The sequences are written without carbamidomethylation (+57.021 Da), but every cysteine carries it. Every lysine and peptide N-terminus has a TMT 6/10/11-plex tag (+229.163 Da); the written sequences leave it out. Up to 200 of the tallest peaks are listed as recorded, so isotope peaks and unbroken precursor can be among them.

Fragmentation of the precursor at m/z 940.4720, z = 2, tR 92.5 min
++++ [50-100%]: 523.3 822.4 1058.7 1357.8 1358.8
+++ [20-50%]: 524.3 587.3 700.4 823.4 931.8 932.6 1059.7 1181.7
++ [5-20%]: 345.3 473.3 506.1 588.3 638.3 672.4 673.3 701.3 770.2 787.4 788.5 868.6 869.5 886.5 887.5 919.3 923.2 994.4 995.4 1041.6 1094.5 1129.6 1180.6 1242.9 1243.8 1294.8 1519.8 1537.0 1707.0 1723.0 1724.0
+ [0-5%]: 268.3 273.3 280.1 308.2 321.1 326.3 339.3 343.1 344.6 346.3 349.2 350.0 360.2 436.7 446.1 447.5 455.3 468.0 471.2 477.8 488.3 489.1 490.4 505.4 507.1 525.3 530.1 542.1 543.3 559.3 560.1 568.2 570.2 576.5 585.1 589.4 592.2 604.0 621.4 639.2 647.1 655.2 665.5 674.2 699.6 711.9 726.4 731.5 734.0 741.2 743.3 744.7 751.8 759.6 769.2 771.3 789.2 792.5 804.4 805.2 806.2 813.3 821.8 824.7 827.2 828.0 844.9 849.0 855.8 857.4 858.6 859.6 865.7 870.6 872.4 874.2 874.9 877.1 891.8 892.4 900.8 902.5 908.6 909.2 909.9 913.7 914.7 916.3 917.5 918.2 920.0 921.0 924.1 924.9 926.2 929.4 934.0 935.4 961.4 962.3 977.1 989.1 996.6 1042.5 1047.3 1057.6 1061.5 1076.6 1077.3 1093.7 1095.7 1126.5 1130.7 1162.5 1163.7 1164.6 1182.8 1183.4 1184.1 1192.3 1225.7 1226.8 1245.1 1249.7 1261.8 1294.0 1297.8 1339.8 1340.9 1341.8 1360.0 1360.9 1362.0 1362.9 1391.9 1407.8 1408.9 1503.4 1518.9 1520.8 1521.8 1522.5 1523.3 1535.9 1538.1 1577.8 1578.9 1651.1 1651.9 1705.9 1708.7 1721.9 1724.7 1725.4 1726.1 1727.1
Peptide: DQNISVGDAIDYGQR 99%
Elemental formula: C76[13C]4H127N22[15N]O29; Calculated monoisotopic mass: 1878.9275 Da; Mass error: +1.1 ppm; Share of listed intensity explained: 50%; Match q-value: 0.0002; Order not shown by the fragments: G7-D8, G13-Q14
Matched peaks:
  360.2 y3
  523.3 y4
  638.3 y5
  822.4 y7
  994.4 y9
  1093.7 y10
  1180.6 y11
  1407.8 y13
  345.3 b1
  473.3 b2
  587.3 b3
  700.4 b4
  787.4 b5
  886.5 b6
  1058.7 b8
  1129.6 b9
  1357.8 b11
  1705.9 b14
  343.1 y3-NH3
  804.4 y7-H2O
  868.6 b6-H2O
  1041.6 b8-NH3
  559.3 a3
  672.4 a4
  858.6 a6
  524.3 y4 13C
  588.3 b3 13C
  639.2 y5 13C
  701.3 b4 13C
  788.5 b5 13C
  1042.5 b8-NH3 13C
  1059.7 b8 13C
  1130.7 b9 13C
  1408.9 y13 13C

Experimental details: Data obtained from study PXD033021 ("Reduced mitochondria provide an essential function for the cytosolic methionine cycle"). The sample comes from Paratrimastix pyriformis. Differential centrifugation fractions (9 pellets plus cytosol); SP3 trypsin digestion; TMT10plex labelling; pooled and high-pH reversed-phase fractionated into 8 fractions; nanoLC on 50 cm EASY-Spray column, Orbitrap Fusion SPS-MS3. Sample details: material: cells; tmt channels: differential centrifugation subcellular fractions (LOPIT). The proteins had been digested by trypsin. Which instrument and fragmentation? Orbitrap Fusion and CID. Fragment tolerance: 0.5 m/z.